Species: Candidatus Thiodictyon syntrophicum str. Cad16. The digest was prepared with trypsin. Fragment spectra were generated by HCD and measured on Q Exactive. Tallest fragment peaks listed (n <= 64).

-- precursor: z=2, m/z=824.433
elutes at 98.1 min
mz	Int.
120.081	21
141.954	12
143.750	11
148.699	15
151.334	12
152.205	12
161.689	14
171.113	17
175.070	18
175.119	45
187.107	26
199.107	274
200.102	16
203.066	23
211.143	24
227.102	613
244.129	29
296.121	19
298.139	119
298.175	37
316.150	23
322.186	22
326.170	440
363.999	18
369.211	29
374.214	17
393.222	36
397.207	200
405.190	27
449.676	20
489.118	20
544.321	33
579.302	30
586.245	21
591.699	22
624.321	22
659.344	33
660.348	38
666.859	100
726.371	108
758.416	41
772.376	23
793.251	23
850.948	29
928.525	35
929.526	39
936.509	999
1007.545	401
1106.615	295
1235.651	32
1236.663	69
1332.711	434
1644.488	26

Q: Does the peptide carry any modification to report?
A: The answer is no.

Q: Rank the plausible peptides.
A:
  DSIPEVAPIFWAFR: very high, 99%

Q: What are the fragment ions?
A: 120.081 = imm F; 171.113 = internal-VA; 175.070 = a2; 175.119 = y1; 199.107 = internal-PE-CO; 203.066 = b2; 211.143 = internal-IP; 227.102 = internal-PE; 298.139 = b3-H2O; 298.175 = internal-SIP; 316.150 = b3; 322.186 = y2; 326.170 = internal-PEV; 393.222 = y3; 397.207 = internal-PEVA; 405.190 = internal-FWA; 579.302 = y4; 666.859 = y11 2+; 726.371 = y5; 936.509 = y7; 1007.545 = y8; 1106.615 = y9; 1235.651 = y10; 1332.711 = y11

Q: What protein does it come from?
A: Cytochrome d terminal oxidase subunit 1 (THSYN_18915, A0A2K8UB78), residues 380 to 393.